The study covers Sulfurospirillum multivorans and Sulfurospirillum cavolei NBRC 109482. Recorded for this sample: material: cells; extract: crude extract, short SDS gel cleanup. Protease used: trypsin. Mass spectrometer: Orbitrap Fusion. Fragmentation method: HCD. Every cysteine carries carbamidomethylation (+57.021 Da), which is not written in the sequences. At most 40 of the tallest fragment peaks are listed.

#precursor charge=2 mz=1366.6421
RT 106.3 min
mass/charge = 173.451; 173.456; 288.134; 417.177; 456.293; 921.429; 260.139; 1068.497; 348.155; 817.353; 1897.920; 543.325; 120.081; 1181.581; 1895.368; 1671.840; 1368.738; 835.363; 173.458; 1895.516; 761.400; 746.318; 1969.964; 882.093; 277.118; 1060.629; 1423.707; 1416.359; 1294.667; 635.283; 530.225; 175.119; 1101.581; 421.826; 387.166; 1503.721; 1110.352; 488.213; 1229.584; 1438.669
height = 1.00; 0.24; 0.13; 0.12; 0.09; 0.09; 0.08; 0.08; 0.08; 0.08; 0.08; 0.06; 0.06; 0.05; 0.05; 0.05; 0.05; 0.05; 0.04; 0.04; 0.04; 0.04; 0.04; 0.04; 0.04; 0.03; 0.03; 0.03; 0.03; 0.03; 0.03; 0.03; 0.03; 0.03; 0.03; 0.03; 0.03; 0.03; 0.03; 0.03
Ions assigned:
175.119	y1 +R
456.293	y4 +PAL
543.325	y5 +S
761.400	y7 +SM
921.429	y8 +C
1068.497	y9 +F
1181.581	y10 +L
1294.667	y11 +I
1423.707	y12 +E
1897.920	y16
288.134	b2 +TW
417.177	b3 +E
488.213	b4 +A
635.283	b5 +F
835.363	b7 +EA
746.318	b6-H2O
817.353	b7-H2O
260.139	a2
348.155	int. EAF
387.166	int. WEA
120.081	immonium F
Sequences that fit:
1. TWEAFEAPETFEILFCSMSPALR, 99%
PTMs: only the fixed ones
Chemical formula: C125H182N28O37S2
Theoretical neutral mass: 2731.2662 Da
Explained intensity: 41%
Bonds covered: 14 of 22
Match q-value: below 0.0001
Protein match: Methyltransferase domain-containing protein (SMUL_0096, A0AA86AIX1)
Position in protein: 101-123
Neutral mass: 2731.270 Da